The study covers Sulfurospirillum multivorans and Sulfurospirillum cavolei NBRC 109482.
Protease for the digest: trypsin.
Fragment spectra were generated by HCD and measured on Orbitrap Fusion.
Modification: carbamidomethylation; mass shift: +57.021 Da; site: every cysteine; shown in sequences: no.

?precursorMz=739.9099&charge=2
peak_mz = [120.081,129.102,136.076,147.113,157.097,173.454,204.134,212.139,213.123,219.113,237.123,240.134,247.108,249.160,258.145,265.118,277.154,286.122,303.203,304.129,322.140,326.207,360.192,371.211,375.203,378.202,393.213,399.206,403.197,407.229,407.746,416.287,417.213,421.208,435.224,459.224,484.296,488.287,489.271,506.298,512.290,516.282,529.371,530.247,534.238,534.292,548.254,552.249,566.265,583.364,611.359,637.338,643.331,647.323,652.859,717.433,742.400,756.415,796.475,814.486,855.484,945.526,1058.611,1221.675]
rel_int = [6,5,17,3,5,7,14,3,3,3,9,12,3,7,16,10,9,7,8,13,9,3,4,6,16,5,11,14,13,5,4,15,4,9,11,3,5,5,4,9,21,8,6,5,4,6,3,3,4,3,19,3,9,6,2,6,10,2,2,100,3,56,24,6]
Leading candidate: VGTYIMPGMILVGK - confident, 99%
Modifications: none
Error: +1.1 ppm
Bond coverage: 11 of 13
Source protein: DNA-directed RNA polymerase subunit beta (rpoB, A0AA86AJL6)
Location: 886-899
Protein's organism: Sulfurospirillum multivorans
Measured neutral mass: 1477.805 Da
Order taken from the database: V1-G2, G8-M9
Identified fragments: a2 129.10; imm Y 136.08; y1 147.11; b2 157.10; y2 204.13; internal-TY-CO 237.12; b3-H2O 240.13; internal-TY-H2O 247.11; internal-YI-CO 249.16; b3 258.15; internal-TY 265.12; internal-YI 277.15; internal-MPG 286.12; y3 303.20; internal-GTY-H2O 304.13; internal-GTY 322.14; internal-TYI-H2O 360.19; internal-TYI 378.20; a4 393.21; internal-IMPG 399.21; b4-H2O 403.20; y8²⁺ 407.75; y4 416.29; b4 421.21; internal-GTYI 435.22; a5 506.30; internal-PGMIL 512.29; b5-H2O 516.28; y5 529.37; b5 534.29; internal-PGMILV 611.36; b6-H2O 647.32; y12-H2O²⁺ 652.86; y7 717.43; y8 814.49; y9 945.53; y10 1058.61; y11 1221.68